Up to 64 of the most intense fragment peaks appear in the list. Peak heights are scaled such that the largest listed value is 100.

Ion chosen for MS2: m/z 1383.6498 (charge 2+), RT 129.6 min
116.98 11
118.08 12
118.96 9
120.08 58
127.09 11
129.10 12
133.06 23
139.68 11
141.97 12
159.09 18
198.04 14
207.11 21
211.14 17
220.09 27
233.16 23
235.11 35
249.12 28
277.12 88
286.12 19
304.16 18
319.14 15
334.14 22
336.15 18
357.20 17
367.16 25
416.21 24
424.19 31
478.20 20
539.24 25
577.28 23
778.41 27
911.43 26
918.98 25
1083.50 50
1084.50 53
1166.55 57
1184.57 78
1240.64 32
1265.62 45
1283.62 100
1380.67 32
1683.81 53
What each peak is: immonium F 120.08; y1 133.06; immonium W 159.09; internal-FS-CO 207.11; y2 220.09; a2 233.16; internal-FS 235.11; internal-FE-CO 249.12; internal-FE 277.12; internal-GPM 286.12; internal-GVF 304.16; internal-FAD 334.14; y3 367.16; internal-FEF 424.19; y4-H2O 478.20; b10 1083.50; b11-H2O 1166.55; b11 1184.57; b12-H2O 1265.62; b12 1283.62
Best match: LFADELEGAHTVVWNGPMGVFEFSN (prob. 90%)
Mods: none
Chemical formula: C127H180N30O38S
Mass error: +2.0 ppm
Bond coverage: 6 of 24
Observed mass: 2765.285 Da
Termini: one end was not made by the enzyme
Residues whose order the peaks leave open: L1-H10, V13-E22

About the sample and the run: Species of origin: Staphylococcus aureus. The sample was digested using trypsin. MS instrument: Orbitrap Fusion Lumos.